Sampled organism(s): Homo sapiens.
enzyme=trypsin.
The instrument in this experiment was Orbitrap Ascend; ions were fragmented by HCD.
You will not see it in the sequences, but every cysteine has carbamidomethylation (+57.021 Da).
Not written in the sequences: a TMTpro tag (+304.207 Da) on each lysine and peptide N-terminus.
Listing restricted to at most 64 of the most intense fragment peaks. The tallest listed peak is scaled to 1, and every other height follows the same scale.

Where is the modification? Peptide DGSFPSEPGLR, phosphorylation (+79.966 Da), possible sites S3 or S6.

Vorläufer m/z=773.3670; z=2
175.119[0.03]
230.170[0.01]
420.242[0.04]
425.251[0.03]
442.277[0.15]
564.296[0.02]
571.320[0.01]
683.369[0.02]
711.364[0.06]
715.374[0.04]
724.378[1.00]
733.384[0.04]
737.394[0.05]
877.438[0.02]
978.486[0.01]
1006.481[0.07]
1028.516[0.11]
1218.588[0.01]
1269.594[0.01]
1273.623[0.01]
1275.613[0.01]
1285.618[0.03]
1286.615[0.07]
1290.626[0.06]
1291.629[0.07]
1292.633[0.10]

b(3) at 564.296 and b(4) at 711.364 can be explained by S6 but not by S3. The site is S6, that is, DGSFPS[+79.9663]EPGLR.

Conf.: 99%
What each peak is: [(175.119, "y(1)"), (442.277, "y(4)"), (571.320, "y(5)"), (420.242, "b(1)"), (564.296, "b(3)"), (711.364, "b(4)"), (425.251, "y(4)-NH3"), (737.394, "y(7)-H3PO4"), (1028.516, "y(10)-H3PO4"), (877.438, "b(6)-H3PO4"), (1006.481, "b(7)-H3PO4"), (683.369, "a(4)"), (724.378, "p-H3PO4++")]